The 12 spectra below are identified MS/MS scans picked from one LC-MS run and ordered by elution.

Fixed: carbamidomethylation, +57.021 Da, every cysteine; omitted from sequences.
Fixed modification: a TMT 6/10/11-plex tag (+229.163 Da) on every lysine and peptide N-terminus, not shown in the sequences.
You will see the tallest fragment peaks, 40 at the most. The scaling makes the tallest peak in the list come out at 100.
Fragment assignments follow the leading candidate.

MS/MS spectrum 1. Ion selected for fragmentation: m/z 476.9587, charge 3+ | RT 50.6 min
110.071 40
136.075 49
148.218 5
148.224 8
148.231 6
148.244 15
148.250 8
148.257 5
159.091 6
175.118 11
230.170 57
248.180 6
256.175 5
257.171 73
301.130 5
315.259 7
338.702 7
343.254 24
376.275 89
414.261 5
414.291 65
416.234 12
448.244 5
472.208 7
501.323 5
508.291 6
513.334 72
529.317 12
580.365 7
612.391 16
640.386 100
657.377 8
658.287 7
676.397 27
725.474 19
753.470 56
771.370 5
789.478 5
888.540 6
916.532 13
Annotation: 376.275 -> y1 +K, 513.334 -> y2 +H, 257.171 -> y2++, 676.397 -> y3 +Y, 338.702 -> y3++, 789.478 -> y4 +L, 508.291 -> y6++ +PE, 343.254 -> b1 +I, 414.291 -> b2 +A, 640.386 -> b4 +PE, 753.470 -> b5 +L, 916.532 -> b6 +Y, 315.259 -> a1, 612.391 -> a4, 725.474 -> a5, 888.540 -> a6, 301.130 -> int YH, 110.071 -> H immonium, 136.075 -> Y immonium, 230.170 -> tag ion
Sequence: IAPELYHK [99%]
Backbone bonds with an ion: 6 of 7; Protein: Lysine--tRNA ligase (KARS1, A0ABI7W7T6)

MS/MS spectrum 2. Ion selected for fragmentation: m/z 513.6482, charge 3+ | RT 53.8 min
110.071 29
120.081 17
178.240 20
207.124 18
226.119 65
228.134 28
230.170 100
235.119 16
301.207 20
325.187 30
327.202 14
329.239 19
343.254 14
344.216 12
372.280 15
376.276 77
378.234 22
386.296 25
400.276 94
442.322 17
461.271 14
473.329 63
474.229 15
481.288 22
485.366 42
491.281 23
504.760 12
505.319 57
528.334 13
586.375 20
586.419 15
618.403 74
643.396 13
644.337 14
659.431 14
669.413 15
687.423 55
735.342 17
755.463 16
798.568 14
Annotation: 376.276 -> y1 +K, 505.319 -> y2 +E, 618.403 -> y3 +L, 755.463 -> y4 +H, 378.234 -> y4++, 329.239 -> b1 +V, 586.375 -> b4 +SLG, 687.423 -> b5 +T, 461.271 -> b7++ +PH, 669.413 -> b5-H2O, 659.431 -> a5, 110.071 -> H immonium, 230.170 -> tag ion
Sequence: VSLGTPHLEK [99%]
Backbone bonds with an ion: 7 of 9; Protein: Elongator complex protein 1 (ELP1, A0ABI7WIS0)

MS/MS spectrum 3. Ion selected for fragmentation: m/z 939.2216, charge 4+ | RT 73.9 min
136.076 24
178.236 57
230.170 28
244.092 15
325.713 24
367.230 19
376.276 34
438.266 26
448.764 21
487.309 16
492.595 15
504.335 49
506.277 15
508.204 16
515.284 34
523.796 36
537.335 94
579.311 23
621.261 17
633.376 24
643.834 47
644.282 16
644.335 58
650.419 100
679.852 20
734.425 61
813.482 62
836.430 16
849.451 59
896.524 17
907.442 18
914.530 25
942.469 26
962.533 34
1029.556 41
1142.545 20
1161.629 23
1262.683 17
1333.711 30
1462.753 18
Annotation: 376.276 -> y1 +K, 504.335 -> y2 +Q, 633.376 -> y3 +E, 734.425 -> y4 +T, 849.451 -> y5 +D, 962.533 -> y6 +I, 1161.629 -> y8 +AQ, 1262.683 -> y9 +T, 1333.711 -> y10 +A, 1462.753 -> y11 +E, 1142.545 -> y19++, 367.230 -> b1 +H, 438.266 -> b2 +A, 537.335 -> b3 +V, 650.419 -> b4 +I, 325.713 -> b4++, 813.482 -> b5 +Y, 914.530 -> b6 +T, 1029.556 -> b7 +D, 515.284 -> b7++, 579.311 -> b8++ +Q, 643.834 -> b9++ +E, 487.309 -> y2-NH3, 896.524 -> b6-H2O, 448.764 -> b6-H2O++, 506.277 -> b7-H2O++, 244.092 -> int DQ, 508.204 -> int YTDQ, 621.261 -> int PDAHEA, 136.076 -> Y immonium, 230.170 -> tag ion, 644.335 -> b9++ iso1
Sequence: HAVIYTDQEALGNETPDAHEATAQIDTEQK [99%]
Backbone bonds with an ion: 20 of 29; Protein: non-specific serine/threonine protein kinase (SLK, A0ABI7VZE5)

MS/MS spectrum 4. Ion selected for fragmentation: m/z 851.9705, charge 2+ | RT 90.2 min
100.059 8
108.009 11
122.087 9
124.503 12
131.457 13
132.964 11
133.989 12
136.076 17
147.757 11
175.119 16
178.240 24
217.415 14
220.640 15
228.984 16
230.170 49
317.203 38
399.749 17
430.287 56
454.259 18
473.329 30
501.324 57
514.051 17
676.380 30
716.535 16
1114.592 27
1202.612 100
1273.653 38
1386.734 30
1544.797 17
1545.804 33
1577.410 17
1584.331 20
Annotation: 175.119 -> y1 +R, 676.380 -> y6, 1202.612 -> y12, 1273.653 -> y13 +A, 1386.734 -> y14 +L, 317.203 -> b1 +S, 430.287 -> b2 +L, 501.324 -> b3 +A, 1114.592 -> b10, 473.329 -> a3, 230.170 -> tag ion
Sequence: SLAPSGGVESPAVFR [90%]
Backbone bonds with an ion: 6 of 14; Protein: KN motif and ankyrin repeat domain-containing protein 2 (KANK2, A0ABI7YVR2)

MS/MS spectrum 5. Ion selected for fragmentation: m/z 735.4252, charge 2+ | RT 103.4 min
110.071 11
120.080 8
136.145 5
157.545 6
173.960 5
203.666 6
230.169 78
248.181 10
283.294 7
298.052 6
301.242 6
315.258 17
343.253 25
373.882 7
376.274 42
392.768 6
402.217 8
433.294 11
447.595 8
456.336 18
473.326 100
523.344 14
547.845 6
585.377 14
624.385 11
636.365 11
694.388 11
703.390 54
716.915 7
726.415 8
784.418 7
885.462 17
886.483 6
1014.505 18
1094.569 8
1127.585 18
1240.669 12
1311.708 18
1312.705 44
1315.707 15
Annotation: 376.274 -> y1 +K, 523.344 -> y2 +F, 624.385 -> y3 +T, 784.418 -> y4 +C, 885.462 -> y5 +T, 1014.505 -> y6 +E, 1127.585 -> y7 +L, 343.253 -> b1 +L, 456.336 -> b2 +L, 585.377 -> b3 +E, 1094.569 -> b7, 315.258 -> a1, 726.415 -> precursor-H2O++, 120.080 -> F immonium, 230.169 -> tag ion
Sequence: LLETCTFK [99%]
Backbone bonds with an ion: 7 of 7; Protein: Spectrin repeat containing nuclear envelope protein 2 (SYNE2, A0ABI7ZTI8)

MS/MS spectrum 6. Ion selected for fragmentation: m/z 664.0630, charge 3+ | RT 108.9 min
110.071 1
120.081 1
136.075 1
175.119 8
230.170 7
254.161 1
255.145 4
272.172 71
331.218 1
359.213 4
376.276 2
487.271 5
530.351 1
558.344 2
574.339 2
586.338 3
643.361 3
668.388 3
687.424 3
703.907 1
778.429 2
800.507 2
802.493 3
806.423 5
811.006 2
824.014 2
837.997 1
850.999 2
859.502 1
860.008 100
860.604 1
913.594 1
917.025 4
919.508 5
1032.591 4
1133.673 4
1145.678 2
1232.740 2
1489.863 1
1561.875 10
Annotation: 175.119 -> y1 +R, 272.172 -> y2 +P, 359.213 -> b1 +E, 487.271 -> b2 +Q, 586.338 -> b3 +V, 643.361 -> b4 +G, 806.423 -> b5 +Y, 919.508 -> b6 +L, 1032.591 -> b7 +L, 1145.678 -> b8 +L, 802.493 -> b10++ +TK, 860.008 -> b11++ +D, 254.161 -> y2-H2O, 255.145 -> y2-NH3, 850.999 -> b11-H2O++, 331.218 -> a1, 558.344 -> a3, 778.429 -> a5, 574.339 -> int TKD, 687.424 -> int LTKD, 136.075 -> Y immonium, 230.170 -> tag ion
Sequence: EQVGYLLLTKDPR [99%]
Backbone bonds with an ion: 11 of 12

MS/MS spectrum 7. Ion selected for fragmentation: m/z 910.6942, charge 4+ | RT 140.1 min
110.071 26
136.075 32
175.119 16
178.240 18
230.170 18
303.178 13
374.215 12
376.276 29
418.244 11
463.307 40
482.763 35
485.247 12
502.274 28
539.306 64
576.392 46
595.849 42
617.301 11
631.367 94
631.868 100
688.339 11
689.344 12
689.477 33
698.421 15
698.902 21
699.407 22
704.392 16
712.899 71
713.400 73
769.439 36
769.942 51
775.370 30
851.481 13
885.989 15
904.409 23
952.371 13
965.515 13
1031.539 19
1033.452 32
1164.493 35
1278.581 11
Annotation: 175.119 -> y1 +R, 303.178 -> y2 +Q, 374.215 -> y3 +A, 502.274 -> y4 +Q, 617.301 -> y5 +D, 688.339 -> y6 +A, 775.370 -> y7 +S, 904.409 -> y8 +E, 1033.452 -> y9 +E, 1164.493 -> y10 +M, 698.421 -> b4, 418.244 -> b5++ +H, 482.763 -> b6++ +E, 539.306 -> b7++ +L, 595.849 -> b8++ +L, 631.367 -> b9++ +A, 712.899 -> b10++ +Y, 769.439 -> b11++ +L, 485.247 -> y4-NH3, 110.071 -> H immonium, 136.075 -> Y immonium, 230.170 -> tag ion, 631.868 -> b9++ iso1, 713.400 -> b10++ iso1, 769.942 -> b11++ iso1
Sequence: AFIHHELLAYLYSSADQSSLMEESADQAQR [99%]
Backbone bonds with an ion: 18 of 29; Protein: dynamin GTPase (DNM2, A0ABI8AL26)

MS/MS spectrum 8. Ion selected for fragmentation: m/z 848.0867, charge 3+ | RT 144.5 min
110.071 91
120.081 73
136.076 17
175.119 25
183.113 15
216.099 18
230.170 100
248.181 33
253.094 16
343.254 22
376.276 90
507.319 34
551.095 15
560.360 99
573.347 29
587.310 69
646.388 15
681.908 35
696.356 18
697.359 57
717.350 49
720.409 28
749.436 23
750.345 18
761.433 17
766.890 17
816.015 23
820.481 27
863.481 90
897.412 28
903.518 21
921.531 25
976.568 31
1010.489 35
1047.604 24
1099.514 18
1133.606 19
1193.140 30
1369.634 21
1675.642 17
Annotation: 175.119 -> y1 +R, 750.345 -> y6, 897.412 -> y7 +F, 1010.489 -> y8 +I, 1369.634 -> y11 +MEV, 343.254 -> b1 +L, 820.481 -> b6, 921.531 -> b7 +T, 587.310 -> b9++ +HD, 717.350 -> b11++ +ME, 766.890 -> b12++ +V, 903.518 -> b7-H2O, 110.071 -> H immonium, 120.081 -> F immonium, 136.076 -> Y immonium, 230.170 -> tag ion
Sequence: LTGATFTHDMEVIFYPGEER [90%]
Backbone bonds with an ion: 9 of 19; Protein: Nidogen 2 (NID2, A0ABI7WFQ2)

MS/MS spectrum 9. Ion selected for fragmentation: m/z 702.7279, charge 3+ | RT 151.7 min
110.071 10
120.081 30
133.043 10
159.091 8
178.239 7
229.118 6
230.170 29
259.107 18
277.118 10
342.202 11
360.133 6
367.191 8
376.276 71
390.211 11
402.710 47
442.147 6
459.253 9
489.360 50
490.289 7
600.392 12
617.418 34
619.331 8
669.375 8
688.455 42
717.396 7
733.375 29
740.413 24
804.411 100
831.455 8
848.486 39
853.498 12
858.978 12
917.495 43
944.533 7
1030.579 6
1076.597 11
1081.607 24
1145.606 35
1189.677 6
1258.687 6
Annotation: 376.276 -> y1 +K, 489.360 -> y2 +L, 617.418 -> y3 +Q, 688.455 -> y4 +A, 848.486 -> y5 +C, 1076.597 -> y7 +DL, 1189.677 -> y8 +L, 490.289 -> b2 +M[+15.9949]I, 619.331 -> b3 +E, 733.375 -> b4 +N, 804.411 -> b5 +A, 917.495 -> b6 +I, 1030.579 -> b7 +L, 1145.606 -> b8 +D, 1258.687 -> b9 +L, 600.392 -> y3-NH3, 831.455 -> y5-NH3, 669.375 -> b4-CH4SO, 740.413 -> b5-CH4SO, 853.498 -> b6-CH4SO, 1081.607 -> b8-CH4SO, 229.118 -> int LD, 342.202 -> int ILD, 360.133 -> int CAQ, 133.043 -> C(cam) immonium, 230.170 -> tag ion
Sequence: M[+15.9949]IENAILDLCAQLK [99%]
Backbone bonds with an ion: 12 of 13; Protein: Acyl-coenzyme A oxidase (ACOX3, A0ABI7Z2U2)

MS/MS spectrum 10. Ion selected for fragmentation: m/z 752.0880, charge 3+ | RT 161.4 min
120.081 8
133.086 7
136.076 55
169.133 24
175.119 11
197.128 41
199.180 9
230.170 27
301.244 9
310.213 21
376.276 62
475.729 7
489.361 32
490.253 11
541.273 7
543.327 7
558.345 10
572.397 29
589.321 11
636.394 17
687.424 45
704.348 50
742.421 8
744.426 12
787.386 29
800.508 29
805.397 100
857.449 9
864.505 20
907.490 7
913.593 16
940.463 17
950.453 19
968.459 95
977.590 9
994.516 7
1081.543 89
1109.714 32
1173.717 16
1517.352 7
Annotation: 376.276 -> y1 +K, 489.361 -> y2 +I, 636.394 -> y3 +M[+15.9949], 864.505 -> y5 +LD, 977.590 -> y6 +I, 1173.717 -> y8 +PV, 490.253 -> b2 +EM, 589.321 -> b3 +V, 704.348 -> b4 +D, 805.397 -> b5 +T, 968.459 -> b6 +Y, 1081.543 -> b7 +L, 572.397 -> y3-CH4SO, 687.424 -> y4-CH4SO, 800.508 -> y5-CH4SO, 913.593 -> y6-CH4SO, 1109.714 -> y8-CH4SO, 787.386 -> b5-H2O, 950.453 -> b6-H2O, 940.463 -> a6, 169.133 -> int PV-CO, 197.128 -> int PV, 310.213 -> int LPV, 136.076 -> Y immonium, 230.170 -> tag ion
Sequence: EMVDTYLPVILDM[+15.9949]IK [99%]
Backbone bonds with an ion: 11 of 14; Protein: Prosaposin (PSAP, A0ABI7YHN0)

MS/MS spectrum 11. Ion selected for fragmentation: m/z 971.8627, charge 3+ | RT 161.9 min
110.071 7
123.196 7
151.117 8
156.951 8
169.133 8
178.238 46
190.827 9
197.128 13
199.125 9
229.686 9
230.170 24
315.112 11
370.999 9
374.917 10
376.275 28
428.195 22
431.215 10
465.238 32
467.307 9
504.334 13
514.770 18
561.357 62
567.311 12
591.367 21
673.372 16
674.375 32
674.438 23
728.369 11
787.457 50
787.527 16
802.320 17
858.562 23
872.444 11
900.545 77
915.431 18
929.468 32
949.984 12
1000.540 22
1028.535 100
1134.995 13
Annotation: 376.275 -> y1 +K, 504.334 -> y2 +Q, 561.357 -> y3 +G, 674.438 -> y4 +L, 787.527 -> y5 +L, 858.562 -> y6 +A, 567.311 -> b3 +AEH, 872.444 -> b6 +SFA, 929.468 -> b7 +G, 465.238 -> b7++, 1028.535 -> b8 +V, 514.770 -> b8++, 728.369 -> b12++, 915.431 -> b15++ +MDQ, 1000.540 -> a8, 169.133 -> int VP-CO, 197.128 -> int VP, 315.112 -> int PCG, 428.195 -> int PCGI, 110.071 -> H immonium, 230.170 -> tag ion
Sequence: AEHSFAGVPCGIMDQLIALLGQK [99%]
Backbone bonds with an ion: 12 of 22; Protein: Galactokinase 1 (GALK1, A0ABI8ADP9)

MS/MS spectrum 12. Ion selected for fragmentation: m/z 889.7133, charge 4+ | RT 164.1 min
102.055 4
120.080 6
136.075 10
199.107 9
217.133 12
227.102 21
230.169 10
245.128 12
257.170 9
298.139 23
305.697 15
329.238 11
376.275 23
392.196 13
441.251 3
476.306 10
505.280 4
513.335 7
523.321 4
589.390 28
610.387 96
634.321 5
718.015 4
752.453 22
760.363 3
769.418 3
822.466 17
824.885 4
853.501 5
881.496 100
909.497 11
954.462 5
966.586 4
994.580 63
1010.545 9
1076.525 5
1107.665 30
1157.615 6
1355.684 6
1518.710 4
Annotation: 376.275 -> y1 +K, 513.335 -> y2 +H, 257.170 -> y2++, 610.387 -> y3 +P, 305.697 -> y3++, 822.466 -> y5 +PD, 909.497 -> y6 +S, 1010.545 -> y7 +T, 1157.615 -> y8 +F, 1518.710 -> y11 +CNS, 954.462 -> y14++ +FLE, 1076.525 -> y16++ +PF, 718.015 -> y16+++, 329.238 -> b1 +V, 476.306 -> b2 +F, 589.390 -> b3 +L, 752.453 -> b4 +Y, 881.496 -> b5 +E, 994.580 -> b6 +L, 1107.665 -> b7 +L, 853.501 -> a5, 966.586 -> a6, 199.107 -> int PE-CO, 217.133 -> int PF-CO, 227.102 -> int PE, 245.128 -> int PF, 298.139 -> int PEA, 392.196 -> int PFF, 505.280 -> int PFFL, 634.321 -> int PFFLE, 102.055 -> E immonium, 120.080 -> F immonium, 136.075 -> Y immonium, 230.169 -> tag ion
Sequence: VFLYELLPEAPFFLECNSFTSPDPHK [99%]
Backbone bonds with an ion: 17 of 25; Protein: Coronin (LOC101093982, A0ABI7WHQ9)

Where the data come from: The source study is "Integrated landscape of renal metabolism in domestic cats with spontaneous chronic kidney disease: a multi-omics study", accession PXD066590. Species sampled: Felis catus. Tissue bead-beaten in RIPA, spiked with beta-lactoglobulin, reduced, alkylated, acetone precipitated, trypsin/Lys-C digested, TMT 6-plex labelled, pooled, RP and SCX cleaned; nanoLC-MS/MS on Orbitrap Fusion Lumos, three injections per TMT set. Recorded for this sample: material: kidney medulla. Cleavage enzyme: trypsin. The spectra were recorded on Orbitrap Fusion Lumos.